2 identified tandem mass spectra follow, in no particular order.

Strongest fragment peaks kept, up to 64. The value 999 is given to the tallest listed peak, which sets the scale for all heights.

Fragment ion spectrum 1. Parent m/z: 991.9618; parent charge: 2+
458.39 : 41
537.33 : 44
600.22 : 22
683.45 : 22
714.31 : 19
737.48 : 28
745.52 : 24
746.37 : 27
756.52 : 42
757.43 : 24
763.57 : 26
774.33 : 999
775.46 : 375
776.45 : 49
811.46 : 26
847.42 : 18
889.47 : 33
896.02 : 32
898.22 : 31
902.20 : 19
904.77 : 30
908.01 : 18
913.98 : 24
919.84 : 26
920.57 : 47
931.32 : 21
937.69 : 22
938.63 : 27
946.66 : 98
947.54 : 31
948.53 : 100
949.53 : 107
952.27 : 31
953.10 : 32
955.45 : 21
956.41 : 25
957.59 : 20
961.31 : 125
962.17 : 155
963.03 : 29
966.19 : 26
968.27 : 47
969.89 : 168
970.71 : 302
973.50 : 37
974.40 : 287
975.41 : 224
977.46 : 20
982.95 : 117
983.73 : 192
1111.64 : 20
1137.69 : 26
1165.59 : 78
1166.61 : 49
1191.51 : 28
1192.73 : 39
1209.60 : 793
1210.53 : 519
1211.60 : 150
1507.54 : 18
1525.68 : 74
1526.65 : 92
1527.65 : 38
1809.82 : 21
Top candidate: TSLRPQTFYDGSHC[Carbamidomethyl]SAR
P(correct): 99%
Formula: C83H127N27O28S; Mass error: +1.3 ppm
Fragment matches:
458.39 : 41 b4
537.33 : 44 b5-H2O
600.22 : 22 y10++
683.45 : 22 b6
714.31 : 19 none
737.48 : 28 none
745.52 : 24 none
746.37 : 27 none
756.52 : 42 none
757.43 : 24 none
763.57 : 26 y13++
774.33 : 999 y7
775.46 : 375 y7 isotope
776.45 : 49 none
811.46 : 26 none
847.42 : 18 none
889.47 : 33 none
896.02 : 32 none
898.22 : 31 y15++
902.20 : 19 none
904.77 : 30 none
908.01 : 18 none
913.98 : 24 none
919.84 : 26 none
920.57 : 47 none
931.32 : 21 b8
937.69 : 22 none
938.63 : 27 none
946.66 : 98 none
947.54 : 31 none
948.53 : 100 none
949.53 : 107 none
952.27 : 31 none
953.10 : 32 none
955.45 : 21 none
956.41 : 25 none
957.59 : 20 none
961.31 : 125 none
962.17 : 155 none
963.03 : 29 none
966.19 : 26 none
968.27 : 47 none
969.89 : 168 none
970.71 : 302 none
973.50 : 37 none
974.40 : 287 none
975.41 : 224 none
977.46 : 20 none
982.95 : 117 p-H2O++
983.73 : 192 none
1111.64 : 20 none
1137.69 : 26 none
1165.59 : 78 none
1166.61 : 49 none
1191.51 : 28 b10-H2O
1192.73 : 39 b10-NH3
1209.60 : 793 b10
1210.53 : 519 b10 isotope
1211.60 : 150 none
1507.54 : 18 none
1525.68 : 74 y13
1526.65 : 92 none
1527.65 : 38 none
1809.82 : 21 none

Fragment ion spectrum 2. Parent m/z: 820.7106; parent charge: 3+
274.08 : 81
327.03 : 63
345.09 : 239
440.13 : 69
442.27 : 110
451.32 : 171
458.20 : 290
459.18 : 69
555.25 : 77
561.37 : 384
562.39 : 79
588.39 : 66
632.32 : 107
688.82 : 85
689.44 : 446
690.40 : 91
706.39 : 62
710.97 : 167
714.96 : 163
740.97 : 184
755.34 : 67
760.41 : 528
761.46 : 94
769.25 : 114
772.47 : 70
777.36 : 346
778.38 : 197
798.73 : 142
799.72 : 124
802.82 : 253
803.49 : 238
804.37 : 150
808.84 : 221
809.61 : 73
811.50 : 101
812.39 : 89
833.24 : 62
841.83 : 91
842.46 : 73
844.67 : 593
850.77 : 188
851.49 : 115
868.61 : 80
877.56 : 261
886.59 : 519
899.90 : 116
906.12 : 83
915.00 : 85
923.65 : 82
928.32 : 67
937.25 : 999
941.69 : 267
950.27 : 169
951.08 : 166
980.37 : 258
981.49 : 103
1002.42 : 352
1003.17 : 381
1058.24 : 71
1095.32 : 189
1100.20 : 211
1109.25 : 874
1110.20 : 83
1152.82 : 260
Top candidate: GVDGQMGQGPIHSSEGYAGAPGYPK
P(correct): 99%
Formula: C106H158N30O36S; Mass error: -3.1 ppm
Fragment matches:
274.08 : 81 none
327.03 : 63 none
345.09 : 239 none
440.13 : 69 b5-NH3
442.27 : 110 none
451.32 : 171 none
458.20 : 290 none
459.18 : 69 none
555.25 : 77 y11++
561.37 : 384 y5
562.39 : 79 y5 isotope
588.39 : 66 b6
632.32 : 107 y6
688.82 : 85 none
689.44 : 446 y7
690.40 : 91 y7 isotope
706.39 : 62 none
710.97 : 167 y14++
714.96 : 163 none
740.97 : 184 b15++
755.34 : 67 b8-H2O
760.41 : 528 y8
761.46 : 94 y8 isotope
769.25 : 114 b16++
772.47 : 70 none
777.36 : 346 none
778.38 : 197 none
798.73 : 142 none
799.72 : 124 none
802.82 : 253 none
803.49 : 238 none
804.37 : 150 none
808.84 : 221 none
809.61 : 73 none
811.50 : 101 none
812.39 : 89 none
833.24 : 62 none
841.83 : 91 b17-H2O++
842.46 : 73 none
844.67 : 593 y17++
850.77 : 188 b17++
851.49 : 115 none
868.61 : 80 none
877.56 : 261 b18-H2O++
886.59 : 519 b18++
899.90 : 116 none
906.12 : 83 b19-H2O++
915.00 : 85 b19++
923.65 : 82 y9
928.32 : 67 none
937.25 : 999 y19++
941.69 : 267 none
950.27 : 169 none
951.08 : 166 none
980.37 : 258 y10
981.49 : 103 y10 isotope
1002.42 : 352 y20++
1003.17 : 381 none
1058.24 : 71 none
1095.32 : 189 y22++
1100.20 : 211 b23-H2O++
1109.25 : 874 b23++
1110.20 : 83 none
1152.82 : 260 y23++

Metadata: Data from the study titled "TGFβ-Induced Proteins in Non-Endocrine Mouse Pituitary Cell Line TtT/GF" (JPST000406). The sample was taken from Mus musculus. TtT/GF cells SILAC-labelled (light Arg/Lys vs 13C6 Arg/Lys); vehicle (light) mixed with TGFβ or SB431542 (heavy) samples; proteins fractionated into about 24 fractions; LC-MS/MS on LTQ Orbitrap. Enzymatic digestion was performed using trypsin. Acquired on LTQ Orbitrap. Fragment m/z values are accurate only to about 0.5.